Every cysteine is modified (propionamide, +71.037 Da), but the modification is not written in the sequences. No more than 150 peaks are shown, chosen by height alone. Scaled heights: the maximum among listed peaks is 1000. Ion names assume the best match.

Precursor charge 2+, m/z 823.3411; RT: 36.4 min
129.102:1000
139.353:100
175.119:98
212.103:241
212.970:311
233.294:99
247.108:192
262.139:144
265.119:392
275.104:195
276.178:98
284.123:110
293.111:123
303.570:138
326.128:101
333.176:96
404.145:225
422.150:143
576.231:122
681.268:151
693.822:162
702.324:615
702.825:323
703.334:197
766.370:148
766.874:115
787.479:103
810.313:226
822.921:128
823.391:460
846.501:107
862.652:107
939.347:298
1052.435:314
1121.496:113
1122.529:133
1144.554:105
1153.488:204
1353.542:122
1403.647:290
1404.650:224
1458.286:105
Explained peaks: a2 265.119, y8 1052.435, y7 939.347, y6 810.313, b3-H2O 404.145, y9 1153.488, b2-H2O 275.104, y5 681.268, y2 262.139, b3 422.150, b2 293.111, b5-H2O 576.231, y11 1353.542, y3 333.176
Peptide matches:
* EYEATLEECCAKD (confidence 99%)
Theoretical neutral mass: 1644.6647 Da
Precursor mass error: +1.8 ppm
Intensity explained: 32%
Cleavages seen: 9 of 12
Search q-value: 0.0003
Cleavage: one end was not made by the enzyme

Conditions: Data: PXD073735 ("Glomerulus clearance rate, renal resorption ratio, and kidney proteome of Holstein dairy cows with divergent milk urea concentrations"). Sample origin: Bos taurus. Conditions of this sample: strain: German Holstein; material: kidney cortex and medulla; medium: total mixed ration, 15% crude protein. The proteins underwent trypsin digestion. Run on Q Exactive HF.